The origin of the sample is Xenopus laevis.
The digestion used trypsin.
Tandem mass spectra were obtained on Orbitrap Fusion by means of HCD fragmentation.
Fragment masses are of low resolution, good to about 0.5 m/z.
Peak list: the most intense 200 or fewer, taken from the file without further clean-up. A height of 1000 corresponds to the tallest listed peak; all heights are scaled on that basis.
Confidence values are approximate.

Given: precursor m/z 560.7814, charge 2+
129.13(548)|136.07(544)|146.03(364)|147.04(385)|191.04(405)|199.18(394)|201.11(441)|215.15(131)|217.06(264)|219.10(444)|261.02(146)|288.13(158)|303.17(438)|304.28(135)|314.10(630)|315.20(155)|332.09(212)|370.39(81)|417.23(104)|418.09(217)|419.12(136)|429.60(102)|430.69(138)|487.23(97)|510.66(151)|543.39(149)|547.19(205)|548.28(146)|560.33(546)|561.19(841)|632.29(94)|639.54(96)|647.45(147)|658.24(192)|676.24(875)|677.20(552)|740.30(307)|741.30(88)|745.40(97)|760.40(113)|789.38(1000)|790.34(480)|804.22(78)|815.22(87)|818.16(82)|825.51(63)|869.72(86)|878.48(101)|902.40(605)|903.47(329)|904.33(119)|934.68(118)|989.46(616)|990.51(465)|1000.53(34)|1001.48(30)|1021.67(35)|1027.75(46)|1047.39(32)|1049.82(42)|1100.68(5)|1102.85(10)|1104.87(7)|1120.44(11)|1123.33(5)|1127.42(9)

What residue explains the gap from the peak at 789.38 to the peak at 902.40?
Gap 113.02: leucine or isoleucine (L/I), residue mass 113.08.

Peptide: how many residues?
A total of 10 residues.

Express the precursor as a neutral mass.
Result 1119.548 Da; calc: (m/z − 1.00728) × 2.

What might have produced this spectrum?
* MSLIEEDGVK (99%)

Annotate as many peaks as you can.
129.13 y1-H2O, 147.04 y1, 191.04 a2, 219.10 b2, 303.17 y3, 314.10 b3-H2O, 332.09 b3, 417.23 a4, 418.09 y4, 547.19 y5, 658.24 y6-H2O, 676.24 y6, 789.38 y7, 790.34 y7 13C, 818.16 b7, 902.40 y8, 903.47 y8 13C, 989.46 y9, 990.51 y9 13C

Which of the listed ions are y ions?
y1, y3, y4, y5, y6, y7, y8 and y9.